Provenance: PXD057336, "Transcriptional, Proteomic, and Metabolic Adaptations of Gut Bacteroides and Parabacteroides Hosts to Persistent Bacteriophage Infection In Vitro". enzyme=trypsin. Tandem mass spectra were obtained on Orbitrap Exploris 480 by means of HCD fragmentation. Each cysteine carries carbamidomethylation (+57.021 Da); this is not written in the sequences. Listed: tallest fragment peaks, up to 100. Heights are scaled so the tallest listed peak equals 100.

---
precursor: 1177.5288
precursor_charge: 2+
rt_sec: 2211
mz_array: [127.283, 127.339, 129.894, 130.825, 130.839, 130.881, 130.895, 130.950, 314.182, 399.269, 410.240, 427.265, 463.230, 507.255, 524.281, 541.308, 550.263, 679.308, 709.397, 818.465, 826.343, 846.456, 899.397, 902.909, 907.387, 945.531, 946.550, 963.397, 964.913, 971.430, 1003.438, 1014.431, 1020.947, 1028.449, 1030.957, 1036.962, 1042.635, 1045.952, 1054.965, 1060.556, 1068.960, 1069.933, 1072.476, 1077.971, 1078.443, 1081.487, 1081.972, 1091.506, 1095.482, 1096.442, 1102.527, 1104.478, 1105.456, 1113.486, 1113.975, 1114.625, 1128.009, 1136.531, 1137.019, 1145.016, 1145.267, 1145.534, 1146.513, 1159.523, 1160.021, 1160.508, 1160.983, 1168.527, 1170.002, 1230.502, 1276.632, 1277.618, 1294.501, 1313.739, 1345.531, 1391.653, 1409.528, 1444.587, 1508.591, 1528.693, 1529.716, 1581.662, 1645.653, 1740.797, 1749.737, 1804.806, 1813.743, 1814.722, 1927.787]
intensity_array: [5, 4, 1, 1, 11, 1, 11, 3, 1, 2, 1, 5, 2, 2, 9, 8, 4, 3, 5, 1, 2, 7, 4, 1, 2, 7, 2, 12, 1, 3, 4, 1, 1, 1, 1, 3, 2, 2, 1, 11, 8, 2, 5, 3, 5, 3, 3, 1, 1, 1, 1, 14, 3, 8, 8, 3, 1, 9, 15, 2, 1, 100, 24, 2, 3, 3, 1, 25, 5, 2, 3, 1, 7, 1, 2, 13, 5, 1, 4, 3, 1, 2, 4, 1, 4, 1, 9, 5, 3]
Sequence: KANINPAHVDSEDHM[+15.9949]ESNMAK (99%)
Modified residues: oxidation on M15
Chemical formula: C95H152N30O36S2
Explained intensity: 66%
From protein: Elongation factor Ts (tsf, A0A415MTS2)
Residues: 225-245
Order taken from the database: P6-A7, S11-E12
Peak annotations: 314.182: b3 | 399.269: a4 | 410.240: b4-NH3 | 427.265: b4 | 463.230: y4 | 524.281: b5-NH3 | 541.308: b5 | 550.263: y5 | 679.308: y6 | 709.397: b7 | 818.465: a8 | 826.343: y7 | 846.456: b8 | 899.397: y8-CH4SO | 902.909: b16++ | 907.387: y16++ | 945.531: b9 | 963.397: y8 | 1003.438: b18++ | 1014.431: y9-CH4SO | 1020.947: y18++ | 1060.556: b10 | 1068.960: b19++ | 1077.971: y19++ | 1078.443: y9 | 1081.487: y20-CH4SO++ | 1095.482: b20-H2O++ | 1104.478: b20++ | 1113.486: y20++ | 1145.534: prec-CH4SO++ | 1168.527: prec-H2O++ | 1230.502: y11-CH4SO | 1276.632: b12 | 1294.501: y11 | 1345.531: y12-CH4SO | 1391.653: b13 | 1409.528: y12 | 1508.591: y13 | 1528.693: b14 | 1581.662: y14-CH4SO | 1645.653: y14 | 1740.797: b16-CH4SO | 1749.737: y16-CH4SO | 1804.806: b16 | 1813.743: y16 | 1927.787: y17